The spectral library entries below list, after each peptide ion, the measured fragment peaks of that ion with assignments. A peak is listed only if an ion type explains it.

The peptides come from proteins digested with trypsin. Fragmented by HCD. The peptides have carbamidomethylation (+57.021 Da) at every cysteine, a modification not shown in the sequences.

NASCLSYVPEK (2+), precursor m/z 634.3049
102.055 18 imm E
129.102 46 y1-H2O+
130.086 16 y1-NH3+
133.043 11 imm C(cam)
136.076 32 imm Y
147.113 30 y1+
158.092 69 a2+
169.061 8 b2-NH3+
186.087 51 b2+
255.109 7 b3-H2O+
276.156 8 y2+
373.208 100 y3+
472.279 11 y4+
722.376 21 y6+
835.454 14 y7+
995.486 7 y8+
1082.520 14 y9+
Posterior probability: 99%